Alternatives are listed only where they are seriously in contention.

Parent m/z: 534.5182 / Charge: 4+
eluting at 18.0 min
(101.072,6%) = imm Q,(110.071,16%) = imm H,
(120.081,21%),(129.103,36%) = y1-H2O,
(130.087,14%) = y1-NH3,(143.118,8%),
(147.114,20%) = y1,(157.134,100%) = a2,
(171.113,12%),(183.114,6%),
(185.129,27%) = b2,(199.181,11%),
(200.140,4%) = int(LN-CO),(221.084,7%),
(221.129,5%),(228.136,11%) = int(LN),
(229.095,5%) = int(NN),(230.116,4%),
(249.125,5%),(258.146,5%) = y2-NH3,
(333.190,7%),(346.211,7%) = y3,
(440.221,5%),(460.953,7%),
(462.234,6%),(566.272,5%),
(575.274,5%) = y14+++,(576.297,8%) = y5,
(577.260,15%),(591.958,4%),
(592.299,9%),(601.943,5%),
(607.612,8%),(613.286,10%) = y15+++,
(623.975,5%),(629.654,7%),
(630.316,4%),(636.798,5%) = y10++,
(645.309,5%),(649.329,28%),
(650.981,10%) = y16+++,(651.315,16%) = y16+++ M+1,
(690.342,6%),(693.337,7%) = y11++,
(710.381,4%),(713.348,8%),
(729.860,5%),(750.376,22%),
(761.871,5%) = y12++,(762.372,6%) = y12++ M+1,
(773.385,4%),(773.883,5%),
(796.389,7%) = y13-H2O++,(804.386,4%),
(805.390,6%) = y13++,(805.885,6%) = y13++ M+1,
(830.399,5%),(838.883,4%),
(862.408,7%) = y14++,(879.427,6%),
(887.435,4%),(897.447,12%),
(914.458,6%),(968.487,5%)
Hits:
1. ALLNNSHLYHQMHTEAQK (0.60)
2. ALLNNSHLFHQM(ox)HTEAQK (0.30)
Different peptides fit this precursor.
Probable co-eluting peptide: VAFTGSTATGR (2+), giving 171.113 -> b2; 333.190 -> y3; 649.329 -> y7; 750.376 -> y8; 897.447 -> y9; 968.487 -> y10

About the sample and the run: The analysed material came from Saccharomyces cerevisiae. The sample: material: mitochondria; genotype: wild type; method: Orbitrap Exploris 480, DDA positive mode. Digestion enzyme: trypsin. Fragmentation method: HCD.